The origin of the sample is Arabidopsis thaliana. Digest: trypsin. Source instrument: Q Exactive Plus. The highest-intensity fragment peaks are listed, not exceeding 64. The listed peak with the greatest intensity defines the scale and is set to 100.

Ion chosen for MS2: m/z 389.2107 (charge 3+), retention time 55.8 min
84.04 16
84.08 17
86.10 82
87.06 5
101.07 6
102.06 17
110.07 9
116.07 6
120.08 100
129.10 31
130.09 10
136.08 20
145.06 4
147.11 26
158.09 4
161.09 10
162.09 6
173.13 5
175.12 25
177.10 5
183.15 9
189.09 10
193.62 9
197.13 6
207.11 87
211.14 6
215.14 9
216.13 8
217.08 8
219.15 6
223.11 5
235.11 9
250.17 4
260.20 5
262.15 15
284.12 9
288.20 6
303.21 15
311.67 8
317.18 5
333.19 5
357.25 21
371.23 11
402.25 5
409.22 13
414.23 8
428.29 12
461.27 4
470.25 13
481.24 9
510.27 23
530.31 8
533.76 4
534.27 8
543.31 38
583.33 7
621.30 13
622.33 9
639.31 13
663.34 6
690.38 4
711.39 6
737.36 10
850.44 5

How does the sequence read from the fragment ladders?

The 3+ precursor at m/z 389.2107 corresponds to a neutral mass of 1164.610 Da.

y fragments, read from the C-terminus, starting with one water and one proton (19.018):
y1 175.12: +156.10 = R
y2 262.15: +87.03 = S
y3 409.22: +147.07 = F
y4 510.27: +101.05 = T
y5 639.31: +129.04 = E
MH+ exceeds the last y ion by 526.31, corresponding to a gap, not read here

Take a proton (1.007) as the start and read the b series from the N-terminus:
b2 216.13: +215.12 = possibly K + S
b3 317.18: +101.05 = T
b4 414.23: +97.05 = P

Across the two ladders, b 414.23 to the complement of y 639.31: 113.08 = L/I

Together the steps give {215.12}TPLETFSR, with each open stretch written as its mass. Each L may be isoleucine.

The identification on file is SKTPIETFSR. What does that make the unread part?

215.12 Da is SK, whose residues add up to 215.127.
Peptide mass: 1164.614 Da (calculated).

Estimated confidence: 99%
Assignments: 84.04: Imm-E-H2O, 84.08: Imm-K-NH3, 86.10: Imm-L/I, 102.06: Imm-E, 120.08: Imm-F, 158.09: y1-NH3, 175.12: y1, 216.13: b2, 262.15: y2, 317.18: b3, 409.22: y3, 414.23: b4, 510.27: y4, 621.30: y5-H2O, 639.31: y5